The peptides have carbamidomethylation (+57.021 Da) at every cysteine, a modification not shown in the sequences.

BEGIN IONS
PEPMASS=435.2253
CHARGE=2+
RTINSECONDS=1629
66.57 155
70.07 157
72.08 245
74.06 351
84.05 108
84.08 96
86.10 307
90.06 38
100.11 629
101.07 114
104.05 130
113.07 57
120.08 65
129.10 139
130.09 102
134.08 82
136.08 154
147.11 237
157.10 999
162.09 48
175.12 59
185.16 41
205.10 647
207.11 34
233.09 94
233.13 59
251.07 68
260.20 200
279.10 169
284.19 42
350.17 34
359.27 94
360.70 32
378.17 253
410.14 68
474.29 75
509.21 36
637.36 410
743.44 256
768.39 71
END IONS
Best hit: TMYDVIK (99%)
Modifications: none
Calculated mass: 868.4364 Da
Explained intensity: 56%
Source protein: Imelysin-like domain-containing protein (MXAN_5025, Q1D2E3)
Residues: 405-411
Organism: Myxococcus xanthus
Assignments: a(2) (205.10), y(5) (637.36), a(1) (74.06), imm L/I (86.10), YDV internal (378.17), imm V (72.08), y(1) (147.11), y(2) (260.20), YD internal (279.10), imm Y (136.08), y(1)-18 (129.10), imm M (104.05), y(1)-17 (130.09), imm K-17 (84.08), y(3) (359.27), b(2) (233.09), y(4) (474.29), y(6) (768.39), MYD internal (410.14), MYDV internal (509.21)

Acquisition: The sample is from Myxococcus xanthus DK 1622. Experimental condition: strain: DK1622 derivative. Digestion: trypsin. Spectra were acquired on Q Exactive.